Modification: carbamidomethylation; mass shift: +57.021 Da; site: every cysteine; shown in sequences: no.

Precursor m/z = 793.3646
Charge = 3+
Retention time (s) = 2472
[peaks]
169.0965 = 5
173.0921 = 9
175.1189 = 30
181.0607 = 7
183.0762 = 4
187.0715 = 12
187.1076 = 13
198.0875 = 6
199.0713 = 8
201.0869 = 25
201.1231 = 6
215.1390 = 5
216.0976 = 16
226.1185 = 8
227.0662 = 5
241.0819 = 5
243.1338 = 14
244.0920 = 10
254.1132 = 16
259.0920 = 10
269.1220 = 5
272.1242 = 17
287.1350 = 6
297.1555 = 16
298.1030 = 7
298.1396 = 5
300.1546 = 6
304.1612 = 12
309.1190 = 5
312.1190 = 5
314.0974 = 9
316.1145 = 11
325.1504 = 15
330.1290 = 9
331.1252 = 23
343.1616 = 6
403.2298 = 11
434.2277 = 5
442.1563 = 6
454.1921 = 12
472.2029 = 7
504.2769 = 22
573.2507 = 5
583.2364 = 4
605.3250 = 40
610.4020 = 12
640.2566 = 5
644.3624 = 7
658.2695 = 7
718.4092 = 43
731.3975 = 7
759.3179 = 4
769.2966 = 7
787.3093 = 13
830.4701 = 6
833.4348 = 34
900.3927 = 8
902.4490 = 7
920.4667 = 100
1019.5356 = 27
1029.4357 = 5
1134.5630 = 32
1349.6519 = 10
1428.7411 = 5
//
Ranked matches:
#1 EAAAEEGELESQDVSDLTTVER, probability 99%
Mods: none
Molecular formula: C96H156N26O44
Calculated mass: 2377.0769 Da
From protein: Transcription initiation factor TFIID subunit 11 (TAF11, Q15544)
Location: 50-71
Peak annotations: int. VS-H2O (169.0965), a2+ (173.0921), y1+ (175.1189), b2-H2O+ (183.0762), int. EG (187.0715), int. VS (187.1076), int. SQ-H2O (198.0875), b2+ (201.0869), int. TV (201.1231), int. LT (215.1390), int. SQ (216.0976), int. EE-H2O (241.0819), int. EL (243.1338), int. QD (244.0920), b3-H2O+ (254.1132), int. EE (259.0920), b3+ (272.1242), y2-NH3+ (287.1350), int. EEG-H2O (298.1030), int. GEL (300.1546), y2+ (304.1612), int. AEE-H2O (312.1190), int. EEG (316.1145), b4-H2O+ (325.1504), int. AEE (330.1290), int. SQD (331.1252), b4+ (343.1616), y3+ (403.2298), b5-H2O+ (454.1921), b5+ (472.2029), y4+ (504.2769), b6-H2O+ (583.2364), y5+ (605.3250), b7-H2O+ (640.2566), b7+ (658.2695), y6+ (718.4092), a8+ (759.3179), b8-H2O+ (769.2966), b8+ (787.3093), y7+ (833.4348), b9+ (900.3927), y8-H2O+ (902.4490), y8+ (920.4667), y9+ (1019.5356), b10+ (1029.4357), y10+ (1134.5630), y12+ (1349.6519)

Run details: The sample was prepared from Homo sapiens. Sample conditions: strain: Flp-In T-REx HEK293; material: cell lysate; genotype: stable expression of EGFP-CALCOCO1; treatment: bait: EGFP-CALCOCO1; extract: GFP immunoprecipitate. Digestion: trypsin. Peptides were fragmented with HCD and the spectra were recorded on Q Exactive.